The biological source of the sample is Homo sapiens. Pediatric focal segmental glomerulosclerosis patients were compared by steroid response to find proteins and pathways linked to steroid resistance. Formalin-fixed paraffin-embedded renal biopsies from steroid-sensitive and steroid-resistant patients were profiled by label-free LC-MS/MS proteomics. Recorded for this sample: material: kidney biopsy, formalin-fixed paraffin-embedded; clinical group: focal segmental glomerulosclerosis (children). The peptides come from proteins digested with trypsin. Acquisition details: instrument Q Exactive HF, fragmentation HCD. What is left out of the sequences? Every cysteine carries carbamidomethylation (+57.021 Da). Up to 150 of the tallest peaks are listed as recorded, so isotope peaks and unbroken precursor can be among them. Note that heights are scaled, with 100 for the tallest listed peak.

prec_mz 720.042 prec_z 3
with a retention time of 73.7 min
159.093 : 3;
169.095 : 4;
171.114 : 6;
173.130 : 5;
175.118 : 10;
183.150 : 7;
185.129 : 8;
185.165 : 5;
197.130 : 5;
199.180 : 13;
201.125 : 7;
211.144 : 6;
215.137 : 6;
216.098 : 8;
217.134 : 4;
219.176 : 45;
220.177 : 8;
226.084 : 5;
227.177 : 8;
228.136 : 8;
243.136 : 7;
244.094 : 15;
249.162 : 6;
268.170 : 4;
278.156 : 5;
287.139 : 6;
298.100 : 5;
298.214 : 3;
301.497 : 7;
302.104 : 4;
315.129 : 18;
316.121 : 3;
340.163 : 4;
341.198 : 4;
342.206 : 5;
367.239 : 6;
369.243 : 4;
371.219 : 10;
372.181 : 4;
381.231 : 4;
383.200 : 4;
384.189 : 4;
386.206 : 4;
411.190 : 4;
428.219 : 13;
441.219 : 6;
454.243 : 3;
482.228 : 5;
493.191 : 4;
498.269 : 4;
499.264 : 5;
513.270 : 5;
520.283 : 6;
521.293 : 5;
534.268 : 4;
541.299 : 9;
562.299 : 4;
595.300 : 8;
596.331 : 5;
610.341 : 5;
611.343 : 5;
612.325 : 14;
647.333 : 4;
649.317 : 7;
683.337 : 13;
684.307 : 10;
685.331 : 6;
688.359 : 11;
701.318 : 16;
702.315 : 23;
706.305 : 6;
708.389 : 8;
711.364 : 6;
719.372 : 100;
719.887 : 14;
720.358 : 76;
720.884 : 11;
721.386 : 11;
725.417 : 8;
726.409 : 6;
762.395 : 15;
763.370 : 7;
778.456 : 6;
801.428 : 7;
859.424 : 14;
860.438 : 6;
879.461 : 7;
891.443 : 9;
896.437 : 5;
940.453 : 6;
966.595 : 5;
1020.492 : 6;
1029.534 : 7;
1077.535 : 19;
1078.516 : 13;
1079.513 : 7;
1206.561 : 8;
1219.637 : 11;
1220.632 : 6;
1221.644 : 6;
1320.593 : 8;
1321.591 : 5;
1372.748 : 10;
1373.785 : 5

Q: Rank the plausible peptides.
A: NEALIALLNEGEELEELMK (99%)

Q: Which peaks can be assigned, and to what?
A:
mz,ion
315.129,b3+
244.094,b2+
762.395,y6+
612.325,b6+
428.219,b4+
891.443,y7+
541.299,b5+
725.417,b7+
708.389,b7-NH3+
1206.561,y10+
595.300,b6-NH3+
216.098,a2+
1320.593,y11+
649.317,y5+
520.283,y4+
1020.492,y8+
287.139,a3+
1321.591,y11+ isotope
226.084,b2-H2O+
298.100,b3-NH3+
278.156,y2+
411.190,b4-NH3+
298.214,ALI internal

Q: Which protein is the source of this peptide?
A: Plastin-1 (PLS1, Q14651), residues 247 to 265.

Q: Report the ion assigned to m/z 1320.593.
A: The peak at m/z 1320.593 is assigned to y11+, which represents the last 11 residues (NEGEELEELMK), charge 1+.

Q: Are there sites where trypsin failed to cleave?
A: None were missed.